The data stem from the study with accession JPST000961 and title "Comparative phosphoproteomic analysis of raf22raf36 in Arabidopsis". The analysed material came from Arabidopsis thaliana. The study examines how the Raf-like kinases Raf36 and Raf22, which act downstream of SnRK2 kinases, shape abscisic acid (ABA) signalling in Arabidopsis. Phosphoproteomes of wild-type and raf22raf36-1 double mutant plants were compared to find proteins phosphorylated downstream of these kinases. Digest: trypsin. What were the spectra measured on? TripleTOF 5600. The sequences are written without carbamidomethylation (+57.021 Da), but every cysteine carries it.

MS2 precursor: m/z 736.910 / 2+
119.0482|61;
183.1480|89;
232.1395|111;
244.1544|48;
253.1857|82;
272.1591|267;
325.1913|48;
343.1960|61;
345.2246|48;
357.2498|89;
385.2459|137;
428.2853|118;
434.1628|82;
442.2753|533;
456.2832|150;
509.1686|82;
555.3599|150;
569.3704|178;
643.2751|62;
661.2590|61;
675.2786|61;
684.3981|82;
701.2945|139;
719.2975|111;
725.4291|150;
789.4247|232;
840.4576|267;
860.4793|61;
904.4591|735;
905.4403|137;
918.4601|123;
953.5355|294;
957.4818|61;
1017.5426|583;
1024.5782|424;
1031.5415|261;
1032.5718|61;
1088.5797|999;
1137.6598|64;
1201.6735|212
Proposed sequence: TGLIAIDSM[Oxidation]IPIGR
Match probability: 0.99
Modified residues: oxidation on M9
Elemental formula: C64H113N17O20S
Matched intensity: 79%
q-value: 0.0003
Protein: ATP synthase subunit alpha, chloroplastic (atpA, P56757)
Location: 149-162
Species: Arabidopsis thaliana
Measured neutral mass: 1471.805 Da
Residues whose order the peaks leave open: T1-L3, S8-M9, G13-R14
Peak labels:
mz,ion
232.1395,y2
272.1591,b3
345.2246,y3
357.2498,a4
385.2459,b4
428.2853,a5
442.2753,y4
456.2832,b5
555.3599,y5
569.3704,b6
684.3981,b7
725.4291,y7-CH4SO
789.4247,y7
840.4576,y8-CH4SO
904.4591,y8
918.4601,b9
1017.5426,y9
1024.5782,y10-CH4SO
1031.5415,b10
1088.5797,y10
1137.6598,y11-CH4SO
1201.6735,y11